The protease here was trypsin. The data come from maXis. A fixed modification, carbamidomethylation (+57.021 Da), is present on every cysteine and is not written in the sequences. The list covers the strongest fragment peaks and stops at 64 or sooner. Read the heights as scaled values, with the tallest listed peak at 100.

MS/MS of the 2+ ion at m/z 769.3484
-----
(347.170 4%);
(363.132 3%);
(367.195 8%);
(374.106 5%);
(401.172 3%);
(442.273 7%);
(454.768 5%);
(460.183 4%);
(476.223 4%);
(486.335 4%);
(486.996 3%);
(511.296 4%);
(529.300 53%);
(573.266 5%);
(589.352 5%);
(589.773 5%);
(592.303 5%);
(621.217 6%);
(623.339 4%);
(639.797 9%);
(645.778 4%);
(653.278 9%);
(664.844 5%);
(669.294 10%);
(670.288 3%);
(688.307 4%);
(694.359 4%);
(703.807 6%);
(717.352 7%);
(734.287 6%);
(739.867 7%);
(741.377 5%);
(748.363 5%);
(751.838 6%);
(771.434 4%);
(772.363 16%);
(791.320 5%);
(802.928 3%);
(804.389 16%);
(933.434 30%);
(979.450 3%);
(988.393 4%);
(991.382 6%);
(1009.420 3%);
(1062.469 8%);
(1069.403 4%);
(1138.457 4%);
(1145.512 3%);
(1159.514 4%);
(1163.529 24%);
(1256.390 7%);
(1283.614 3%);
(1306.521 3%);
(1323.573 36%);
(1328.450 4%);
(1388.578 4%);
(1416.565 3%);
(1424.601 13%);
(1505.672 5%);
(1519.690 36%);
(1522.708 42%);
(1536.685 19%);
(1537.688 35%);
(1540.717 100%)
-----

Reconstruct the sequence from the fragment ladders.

Precursor at m/z 769.3484 and 2+, hence neutral mass 1536.682 Da.

y ladder, read from the C-terminal end, beginning with water plus a proton (19.018):
y 442.273: +423.255 = residues left unassigned
y 529.300: +87.027 = S
y 804.389: +275.089 = a gap that could be M(+15.99) + Q
y 933.434: +129.045 = E
y 1062.469: +129.035 = E
y 1163.529: +101.060 = T
y 1323.573: +160.044 = C(+57.02)
y 1424.601: +101.028 = T
Mass difference, last y ion to MH+: 113.09 = L/I

Here is the b series, read from the N-terminus and starting from a proton (1.007):
b 476.223: +475.216 = residues left unassigned
b 791.320: +315.097 = residues left unassigned

Between the cleavages of b 791.320 and y 804.389, by the precursor mass: 57.01 = G
Between the cleavages of b 791.320 and y 529.300, by the precursor mass: 218.08 = a gap that could be A + M(+15.99), or M + S

The steps fix LTCTEEG[218.08]S[423.255], where a mass stands for residues that they leave open. I and L are not distinguished.

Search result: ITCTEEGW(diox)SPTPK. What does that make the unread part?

The gap of 218.08 is W(diox), calculated 218.069.
The gap of 423.255 is PTPK, calculated 423.248.
The whole peptide comes to 1536.677 Da, against 1536.682 measured.

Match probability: 90%
Fragment ions: 347.170 a3, 363.132 int TCT, 442.273 y4, 460.183 int GW(diox)SP, 476.223 b4, 511.296 y5-H2O, 529.300 y5, 573.266 y10-H2O++, 653.278 y11-H2O++, 703.807 y12-H2O++, 791.320 b7, 804.389 y7, 933.434 y8, 991.382 b8-H2O, 1062.469 y9, 1145.512 y10-H2O, 1163.529 y10, 1306.521 y11-NH3, 1323.573 y11, 1424.601 y12, 1537.688 precursor